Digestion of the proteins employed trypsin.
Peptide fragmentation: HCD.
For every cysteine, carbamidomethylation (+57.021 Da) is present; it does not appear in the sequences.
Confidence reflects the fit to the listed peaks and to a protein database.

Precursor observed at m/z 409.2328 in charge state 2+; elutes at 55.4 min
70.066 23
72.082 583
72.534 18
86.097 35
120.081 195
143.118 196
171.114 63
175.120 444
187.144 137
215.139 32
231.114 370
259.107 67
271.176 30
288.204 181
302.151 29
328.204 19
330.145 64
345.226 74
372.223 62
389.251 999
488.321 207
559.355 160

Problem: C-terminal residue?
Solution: Arginine, R.

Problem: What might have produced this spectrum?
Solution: [Gln->pyro-Glu]-QFAVTLR (0.99)

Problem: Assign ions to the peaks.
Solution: 175.120 (y1) | 288.204 (y2) | 389.251 (y3) | 488.321 (y4) | 559.355 (y5) | 259.107 (b2) | 330.145 (b3) | 271.176 (y2-17) | 372.223 (y3-17) | 231.114 (a2) | 302.151 (a3) | 143.118 (int. AV-28) | 171.114 (int. AV) | 187.144 (int. TL-28) | 215.139 (int. TL) | 72.082 (imm V) | 86.097 (imm L/I) | 120.081 (imm F)